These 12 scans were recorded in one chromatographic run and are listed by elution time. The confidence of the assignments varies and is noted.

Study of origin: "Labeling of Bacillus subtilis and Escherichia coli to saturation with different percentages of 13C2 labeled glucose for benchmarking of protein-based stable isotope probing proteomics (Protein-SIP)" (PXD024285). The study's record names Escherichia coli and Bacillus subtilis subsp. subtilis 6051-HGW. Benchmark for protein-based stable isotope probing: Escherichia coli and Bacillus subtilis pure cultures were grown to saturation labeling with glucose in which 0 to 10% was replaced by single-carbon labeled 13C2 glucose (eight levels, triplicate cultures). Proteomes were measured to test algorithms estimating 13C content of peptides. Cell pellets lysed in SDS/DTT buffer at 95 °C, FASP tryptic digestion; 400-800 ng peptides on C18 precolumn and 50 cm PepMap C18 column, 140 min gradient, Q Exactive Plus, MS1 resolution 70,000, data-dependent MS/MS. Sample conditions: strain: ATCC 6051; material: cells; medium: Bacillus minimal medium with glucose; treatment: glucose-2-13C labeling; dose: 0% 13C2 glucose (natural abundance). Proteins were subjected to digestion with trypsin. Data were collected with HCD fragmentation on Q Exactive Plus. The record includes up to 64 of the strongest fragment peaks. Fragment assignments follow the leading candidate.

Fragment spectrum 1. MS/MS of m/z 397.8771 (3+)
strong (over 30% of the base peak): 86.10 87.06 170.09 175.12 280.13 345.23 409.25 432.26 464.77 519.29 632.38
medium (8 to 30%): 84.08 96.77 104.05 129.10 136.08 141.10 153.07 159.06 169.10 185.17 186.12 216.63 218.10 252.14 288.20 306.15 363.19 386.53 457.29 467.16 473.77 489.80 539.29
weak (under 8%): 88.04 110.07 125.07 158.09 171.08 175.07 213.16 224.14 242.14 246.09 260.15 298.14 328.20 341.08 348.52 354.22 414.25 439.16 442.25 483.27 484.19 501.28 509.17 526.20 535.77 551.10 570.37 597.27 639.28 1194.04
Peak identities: 86.10 -> imm L/I, 87.06 -> a1+, 104.05 -> imm M, 158.09 -> y1-NH3+, 175.07 -> int(SS), 175.12 -> y1+, 216.63 -> y4++, 218.10 -> a2+, 246.09 -> b2+, 260.15 -> y5++, 288.20 -> y2+, 328.20 -> y3-NH3+, 345.23 -> y3+, 409.25 -> y7++, 414.25 -> y4-H2O+, 432.26 -> y4+, 464.77 -> y8-H2O++, 473.77 -> y8++, 501.28 -> y5-H2O+, 519.29 -> y5+, 539.29 -> y9++, 632.38 -> y6+
Sequence: NMEK(cam)LSSGLR [more likely than not, 75%]; alternatively other [less likely, 25%]

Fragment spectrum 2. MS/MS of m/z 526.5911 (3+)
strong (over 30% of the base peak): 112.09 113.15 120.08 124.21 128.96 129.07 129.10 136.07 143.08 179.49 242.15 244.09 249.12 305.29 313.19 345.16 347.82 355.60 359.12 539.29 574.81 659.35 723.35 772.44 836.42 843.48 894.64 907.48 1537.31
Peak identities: 129.07 -> b2+, 242.15 -> int(AGL), 244.09 -> b3+, 313.19 -> int(AAGL), 359.12 -> b4+, 539.29 -> y9++, 574.81 -> y10++, 659.35 -> y5-CH4SO+, 723.35 -> y5+, 836.42 -> y6+, 843.48 -> y7-CH4SO+, 907.48 -> y7+
Sequence: AGDDAAGLAISEK(cam)M(ox)R [more likely than not, 70%]; alternatively other [less likely, 30%]

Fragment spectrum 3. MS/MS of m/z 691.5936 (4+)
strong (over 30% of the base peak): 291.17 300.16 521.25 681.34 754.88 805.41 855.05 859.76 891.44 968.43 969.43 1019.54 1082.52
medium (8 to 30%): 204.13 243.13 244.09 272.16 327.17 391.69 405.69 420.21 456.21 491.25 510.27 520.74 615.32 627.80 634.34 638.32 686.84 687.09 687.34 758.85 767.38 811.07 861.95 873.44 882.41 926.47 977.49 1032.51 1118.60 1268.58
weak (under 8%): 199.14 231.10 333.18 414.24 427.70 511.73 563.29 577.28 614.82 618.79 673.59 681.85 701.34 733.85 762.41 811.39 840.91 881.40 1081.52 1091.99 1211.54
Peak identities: 204.13 -> y2+, 231.10 -> int(ET), 243.13 -> int(EL), 244.09 -> int(DQ), 291.17 -> y3+, 405.69 -> b7++, 420.21 -> y4+, 456.21 -> b8++, 491.25 -> int(ELTF), 510.27 -> y9++, 511.73 -> b9-H2O++, 520.74 -> b9++, 521.25 -> y5+, 577.28 -> b10++, 614.82 -> y11-H2O++, 615.32 -> y11-NH3++, 618.79 -> b11-H2O++, 627.80 -> b11++, 634.34 -> y6+, 686.84 -> precursor-H2O++++, 687.09 -> precursor-NH3++++, 687.34 -> precursor-NH3++++ 13C, 701.34 -> b12++, 754.88 -> y13++, 758.85 -> b13++, 805.41 -> y14++, 861.95 -> y15++, 873.44 -> y8-H2O+, 891.44 -> y8+, 926.47 -> y16++, 1019.54 -> y9+, 1032.51 -> y18-H2O++, 1118.60 -> y10+
Sequence: ADKQTHETELTFDQVKEQLTESGK via the M+1 peak [almost certain, 99%]
Monoisotopic mass: 2761.3406 Da
Bond coverage: 15 of 23

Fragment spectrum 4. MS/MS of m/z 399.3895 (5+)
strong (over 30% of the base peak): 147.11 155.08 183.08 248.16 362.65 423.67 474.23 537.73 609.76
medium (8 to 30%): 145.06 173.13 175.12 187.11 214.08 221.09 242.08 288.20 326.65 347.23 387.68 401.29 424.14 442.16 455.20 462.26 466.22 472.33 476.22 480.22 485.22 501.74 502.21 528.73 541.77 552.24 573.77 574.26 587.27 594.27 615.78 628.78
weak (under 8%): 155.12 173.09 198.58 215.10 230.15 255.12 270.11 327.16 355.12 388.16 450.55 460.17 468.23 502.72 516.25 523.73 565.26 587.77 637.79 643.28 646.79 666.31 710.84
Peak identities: 147.11 -> y1+, 173.09 -> a2+, 183.08 -> b2-H2O+, 230.15 -> y2-H2O+, 248.16 -> y2+, 347.23 -> y3+, 355.12 -> b4-H2O+, 442.16 -> b5-H2O+, 450.55 -> y12+++, 460.17 -> b5+, 462.26 -> y4+, 474.23 -> y13+++, 574.26 -> y10-H2O++, 666.31 -> y12-H2O++, 710.84 -> y13++
Sequence: EADGSIAALHSVNDLDVTK and a calcium ion in place of two protons (+37.947 Da), position not fixed by the fragments [about even, 40%]; alternatively other [about even, 60%]

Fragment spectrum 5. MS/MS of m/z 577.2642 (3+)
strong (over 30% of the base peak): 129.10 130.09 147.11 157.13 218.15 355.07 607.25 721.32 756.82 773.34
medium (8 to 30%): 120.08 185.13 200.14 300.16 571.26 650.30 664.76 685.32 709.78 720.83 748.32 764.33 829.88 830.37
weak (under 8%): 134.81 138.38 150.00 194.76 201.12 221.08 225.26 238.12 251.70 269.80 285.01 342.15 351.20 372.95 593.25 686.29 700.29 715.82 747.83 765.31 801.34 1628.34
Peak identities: 120.08 -> imm F, 129.10 -> y1-H2O+, 130.09 -> y1-NH3+, 147.11 -> y1+, 157.13 -> a2+, 185.13 -> b2+, 200.14 -> y2-H2O+, 201.12 -> y2-NH3+, 218.15 -> y2+, 300.16 -> b3+, 571.26 -> precursor-H2O+++, 650.30 -> y12++, 715.82 -> y13++, 764.33 -> y14-H2O++, 773.34 -> y14++, 829.88 -> y15++
Sequence: ALDMLEASPVQGFDAK plus a calcium ion in place of two protons (+37.947 Da), site not determined [about even, 40%]; alternatively other [about even, 60%]

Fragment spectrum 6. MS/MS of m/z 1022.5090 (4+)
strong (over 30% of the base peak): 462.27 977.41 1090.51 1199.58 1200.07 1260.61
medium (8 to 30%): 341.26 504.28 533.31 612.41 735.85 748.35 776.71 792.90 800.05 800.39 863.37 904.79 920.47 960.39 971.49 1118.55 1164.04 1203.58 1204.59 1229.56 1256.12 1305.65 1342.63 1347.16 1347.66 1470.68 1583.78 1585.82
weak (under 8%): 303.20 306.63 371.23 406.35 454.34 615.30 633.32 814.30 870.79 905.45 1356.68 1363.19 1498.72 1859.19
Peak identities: 303.20 -> y3+, 371.23 -> int(VTLG), 504.28 -> y5+, 615.30 -> y6-H2O+, 633.32 -> y6+, 735.85 -> b12++, 748.35 -> y7+, 800.05 -> b20+++, 800.39 -> b20+++ 13C, 863.37 -> y8+, 960.39 -> y9-NH3+, 971.49 -> b8+, 977.41 -> y9+, 1090.51 -> y10+, 1164.04 -> b19++, 1199.58 -> b20++, 1200.07 -> b20++ 13C, 1203.58 -> y11+, 1204.59 -> y11+ 13C, 1229.56 -> b10+, 1256.12 -> b21++, 1260.61 -> y12+, 1305.65 -> b22++, 1342.63 -> b11+, 1347.16 -> b23-H2O++, 1347.66 -> b23-NH3++, 1356.68 -> y13-NH3+, 1363.19 -> y25-NH3++, 1470.68 -> b12+, 1583.78 -> b13+
Sequence: LNTDRELEEELQINEEDKQAIVTLGLINDDENSVGK via the M+3 peak [highly likely, 95%]
Monoisotopic mass: 4083.0132 Da
Bond coverage: 18 of 35

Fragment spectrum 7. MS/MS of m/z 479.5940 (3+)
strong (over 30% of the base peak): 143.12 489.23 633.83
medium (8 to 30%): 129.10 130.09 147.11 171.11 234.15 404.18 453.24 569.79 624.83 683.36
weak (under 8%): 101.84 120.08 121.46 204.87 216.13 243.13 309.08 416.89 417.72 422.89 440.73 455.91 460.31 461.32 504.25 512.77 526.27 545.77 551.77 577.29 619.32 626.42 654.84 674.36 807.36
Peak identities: 129.10 -> y1-H2O+, 130.09 -> y1-NH3+, 143.12 -> a2+, 147.11 -> y1+, 171.11 -> b2+, 216.13 -> y2-H2O+, 234.15 -> y2+, 243.13 -> int(LE), 422.89 -> y12+++, 455.91 -> y13+++, 460.31 -> y4+, 504.25 -> y10-NH3++, 512.77 -> y10++, 577.29 -> y11++, 624.83 -> y12-H2O++, 633.83 -> y12++, 674.36 -> y13-H2O++, 683.36 -> y13++
Sequence: AVLELAGVADILSK, carrying a calcium ion in place of two protons (+37.947 Da) at an undetermined site [highly likely, 90%]

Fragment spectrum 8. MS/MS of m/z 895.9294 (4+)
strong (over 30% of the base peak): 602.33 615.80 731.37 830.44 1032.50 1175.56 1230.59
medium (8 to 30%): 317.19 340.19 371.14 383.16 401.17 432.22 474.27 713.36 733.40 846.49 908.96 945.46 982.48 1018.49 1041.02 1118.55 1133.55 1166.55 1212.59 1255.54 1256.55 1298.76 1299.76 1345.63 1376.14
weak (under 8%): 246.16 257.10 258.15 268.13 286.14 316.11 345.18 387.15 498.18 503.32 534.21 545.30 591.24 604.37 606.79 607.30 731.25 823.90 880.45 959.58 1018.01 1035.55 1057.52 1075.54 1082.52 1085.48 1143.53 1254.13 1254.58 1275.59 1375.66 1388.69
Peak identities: 246.16 -> y2+, 258.15 -> b2+, 286.14 -> int(DLG), 316.11 -> int(EAD), 317.19 -> y3+, 345.18 -> b3+, 387.15 -> int(AEAD), 401.17 -> int(DPTS), 432.22 -> y4+, 545.30 -> y5+, 602.33 -> y6+, 606.79 -> y12-H2O++, 615.80 -> y12++, 713.36 -> y7-H2O+, 731.37 -> y7+, 823.90 -> b14++, 830.44 -> y8+, 880.45 -> b15++, 908.96 -> b16++, 945.46 -> y9+, 982.48 -> b17++, 1018.01 -> b18++, 1032.50 -> y10+, 1057.52 -> b9-H2O+, 1075.54 -> b9+, 1082.52 -> b19++, 1133.55 -> y11+, 1166.55 -> b21-H2O++, 1175.56 -> b21++, 1212.59 -> y12-H2O+, 1230.59 -> y12+, 1345.63 -> y13+, 1375.66 -> b25++
Sequence: EKSPYEEVLKEAQDLGFAEADPTSDVEGLDAAR via the M+1 peak [almost certain, 99%]
Monoisotopic mass: 3578.6900 Da
Bond coverage: 21 of 32

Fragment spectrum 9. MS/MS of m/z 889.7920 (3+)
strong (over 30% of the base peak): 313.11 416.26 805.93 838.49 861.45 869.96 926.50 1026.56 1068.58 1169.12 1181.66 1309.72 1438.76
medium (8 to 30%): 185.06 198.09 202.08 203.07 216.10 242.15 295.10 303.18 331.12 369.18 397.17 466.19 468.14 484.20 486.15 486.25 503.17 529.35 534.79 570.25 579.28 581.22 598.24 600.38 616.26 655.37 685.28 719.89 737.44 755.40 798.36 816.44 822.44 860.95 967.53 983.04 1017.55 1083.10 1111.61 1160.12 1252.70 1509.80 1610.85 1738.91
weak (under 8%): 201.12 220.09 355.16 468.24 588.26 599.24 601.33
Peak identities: 185.06 -> b2-H2O+, 198.09 -> int(SQ-H2O), 201.12 -> int(IS), 203.07 -> b2+, 216.10 -> int(SQ), 242.15 -> int(IQ), 303.18 -> y2+, 313.11 -> b3-H2O+, 331.12 -> b3+, 416.26 -> y3+, 486.15 -> b5-NH3+, 503.17 -> b5+, 529.35 -> y4+, 534.79 -> y9++, 588.26 -> a6+, 598.24 -> b6-H2O+, 599.24 -> b6-NH3+, 600.38 -> y5+, 616.26 -> b6+, 655.37 -> y12++, 685.28 -> b7-H2O+, 719.89 -> y13++, 737.44 -> y6+, 755.40 -> y14++, 798.36 -> b8-H2O+, 805.93 -> y15++, 822.44 -> y23+++, 838.49 -> y7+, 860.95 -> y16-H2O++, 861.45 -> y16-NH3++, 869.96 -> y16++, 926.50 -> y17++, 967.53 -> y8+, 983.04 -> y18++, 1017.55 -> y19-H2O++, 1026.56 -> y19++, 1068.58 -> y9+, 1083.10 -> y20++, 1111.61 -> y21++, 1160.12 -> y22-H2O++, 1169.12 -> y22++, 1181.66 -> y10+, 1252.70 -> y11+, 1309.72 -> y12+, 1438.76 -> y13+, 1509.80 -> y14+, 1610.85 -> y15+, 1738.91 -> y16+
Sequence: N(deam)SQDGISLIQTAEGALTETHAILQR [highly likely, 95%]
Monoisotopic mass: 2666.3511 Da
Precursor mass error: +1.1 ppm
Bond coverage: 22 of 24

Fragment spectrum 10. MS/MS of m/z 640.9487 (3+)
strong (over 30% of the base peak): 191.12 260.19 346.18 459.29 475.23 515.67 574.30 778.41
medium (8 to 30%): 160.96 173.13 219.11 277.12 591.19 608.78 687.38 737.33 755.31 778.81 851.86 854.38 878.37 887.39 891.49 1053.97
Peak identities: 191.12 -> a2+, 219.11 -> b2+, 260.19 -> y2+, 459.29 -> y4+, 608.78 -> y11++, 737.33 -> y14++, 778.41 -> y7+, 851.86 -> y16++, 878.37 -> y17-H2O++, 887.39 -> y17++, 891.49 -> y8+
Sequence: FADNAADTADIGFDAQLK and a calcium ion in place of two protons (+37.947 Da), position not fixed by the fragments [about even, 40%]; alternatively other [about even, 60%]

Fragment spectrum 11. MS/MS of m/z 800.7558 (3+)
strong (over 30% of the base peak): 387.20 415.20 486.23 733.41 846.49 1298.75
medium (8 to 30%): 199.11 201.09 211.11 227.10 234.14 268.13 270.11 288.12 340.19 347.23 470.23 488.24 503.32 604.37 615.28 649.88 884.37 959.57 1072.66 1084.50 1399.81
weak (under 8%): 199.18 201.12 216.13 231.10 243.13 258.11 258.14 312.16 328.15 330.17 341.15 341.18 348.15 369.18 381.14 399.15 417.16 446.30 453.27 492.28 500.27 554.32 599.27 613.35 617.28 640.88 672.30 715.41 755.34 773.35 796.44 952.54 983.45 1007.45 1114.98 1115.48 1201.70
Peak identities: 199.11 -> int(TP), 201.09 -> int(AE), 201.12 -> int(VT), 211.11 -> b2+, 216.13 -> y2-H2O+, 227.10 -> int(PE), 231.10 -> int(TE), 234.14 -> y2+, 243.13 -> int(EL), 258.11 -> int(AEG), 258.14 -> int(TGV), 268.13 -> b3+, 270.11 -> int(EGT-H2O), 288.12 -> int(EGT), 312.16 -> int(TEV-H2O), 328.15 -> int(TPE), 330.17 -> int(TEV), 340.19 -> int(PEL), 347.23 -> y3+, 348.15 -> int(FAE), 387.20 -> a4+, 415.20 -> b4+, 417.16 -> int(EGTE), 446.30 -> y4+, 453.27 -> int(PELL), 486.23 -> b5+, 503.32 -> y5+, 604.37 -> y6+, 615.28 -> b6+, 640.88 -> y12-H2O++, 649.88 -> y12++, 672.30 -> b7+, 733.41 -> y7+, 755.34 -> b8-H2O+, 773.35 -> b8+, 846.49 -> y8+, 884.37 -> b9-H2O+, 959.57 -> y9+, 983.45 -> b10-H2O+, 1072.66 -> y10+, 1084.50 -> b11-H2O+, 1201.70 -> y11+, 1298.75 -> y12+, 1399.81 -> y13+
Sequence: LN(-nh3)GFAEGTEVTPELLLETGVISK [more likely than not, 75%]; alternatively other [less likely, 25%]

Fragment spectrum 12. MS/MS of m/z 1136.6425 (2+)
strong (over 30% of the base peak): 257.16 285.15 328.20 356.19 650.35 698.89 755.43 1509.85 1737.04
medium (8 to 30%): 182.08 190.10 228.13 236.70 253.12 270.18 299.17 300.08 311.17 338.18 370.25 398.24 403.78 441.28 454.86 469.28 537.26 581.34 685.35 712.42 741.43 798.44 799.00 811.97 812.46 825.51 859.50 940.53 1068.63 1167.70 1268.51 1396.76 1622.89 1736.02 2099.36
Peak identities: 182.08 -> y1+, 228.13 -> int(NL), 253.12 -> y2+, 270.18 -> b3+, 285.15 -> int(IGGG), 299.17 -> int(GGLA), 537.26 -> y6+, 581.34 -> b6-H2O+, 650.35 -> y7+, 698.89 -> b13++, 712.42 -> b7+, 755.43 -> b14++, 811.97 -> b15++, 825.51 -> b8+, 859.50 -> b16-H2O++, 940.53 -> b9+, 1068.63 -> b10+, 1167.70 -> b11+, 1396.76 -> b13+, 1509.85 -> b14+, 1736.02 -> b16+
Sequence: IGVIESLLDKVDNLIIGGGLAY [almost certain, 99%]
Monoisotopic mass: 2271.2726 Da
Precursor mass error: -0.9 ppm
Bond coverage: 12 of 21